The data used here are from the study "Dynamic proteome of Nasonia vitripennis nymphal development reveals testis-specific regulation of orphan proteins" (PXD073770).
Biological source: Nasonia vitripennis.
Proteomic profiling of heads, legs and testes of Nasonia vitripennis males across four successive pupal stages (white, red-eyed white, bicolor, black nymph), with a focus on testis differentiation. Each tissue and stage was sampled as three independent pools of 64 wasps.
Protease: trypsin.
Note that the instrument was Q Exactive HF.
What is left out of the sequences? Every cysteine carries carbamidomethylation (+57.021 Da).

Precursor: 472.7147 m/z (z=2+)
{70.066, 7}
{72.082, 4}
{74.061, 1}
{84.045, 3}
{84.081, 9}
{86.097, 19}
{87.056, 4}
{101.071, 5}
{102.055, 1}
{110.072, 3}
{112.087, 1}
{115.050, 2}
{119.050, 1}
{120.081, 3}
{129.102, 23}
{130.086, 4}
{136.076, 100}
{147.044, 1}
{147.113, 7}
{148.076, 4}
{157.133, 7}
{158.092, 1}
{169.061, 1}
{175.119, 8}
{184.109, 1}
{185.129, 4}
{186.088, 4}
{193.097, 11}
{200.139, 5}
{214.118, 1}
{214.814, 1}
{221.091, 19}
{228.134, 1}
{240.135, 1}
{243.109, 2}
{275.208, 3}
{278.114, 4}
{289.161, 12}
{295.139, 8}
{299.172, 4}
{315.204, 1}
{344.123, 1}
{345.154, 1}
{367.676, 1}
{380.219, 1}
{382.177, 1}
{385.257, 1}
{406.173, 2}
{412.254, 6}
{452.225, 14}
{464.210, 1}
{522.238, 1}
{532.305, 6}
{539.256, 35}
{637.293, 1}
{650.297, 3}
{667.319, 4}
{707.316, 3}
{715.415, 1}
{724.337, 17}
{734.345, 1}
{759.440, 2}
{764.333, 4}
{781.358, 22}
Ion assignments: 175.119 -> y1, 289.161 -> y3, 452.225 -> y4, 539.256 -> y5, 667.319 -> y6, 724.337 -> y7, 781.358 -> y8, 221.091 -> b2, 278.114 -> b3, 406.173 -> b4, 158.092 -> y1-NH3, 707.316 -> y7-NH3, 764.333 -> y8-NH3, 382.177 -> y8-H2O 2+, 193.097 -> a2, 87.056 -> internal-GG-CO, 115.050 -> internal-GG, 186.088 -> internal-GQ, 243.109 -> internal-GGQ, 84.045 -> imm(Q-NH3), 101.071 -> imm(Q), 112.087 -> imm(R-NH3), 136.076 -> imm(Y)
Top hit: YGGQSYGGR
Probability correct: 99%
Molecular formula: C40H57N13O14
Monoisotopic mass: 943.4148 Da
Mass error: +0.1 ppm
Matched intensity: 64%
Bond coverage: 7 of 8
Protein match: RRM domain-containing protein (A0A7M7Q5Y7)
Organism: Nasonia vitripennis
Precursor neutral mass: 943.415 Da
Probable second peptide in the scan: LANIAADKK, charge 2, m/z 472.28; its peaks: 147.113 -> y1, 185.129 -> b2, 275.208 -> y2, 299.172 -> b3, 412.254 -> b4, 532.305 -> y5, 759.440 -> y7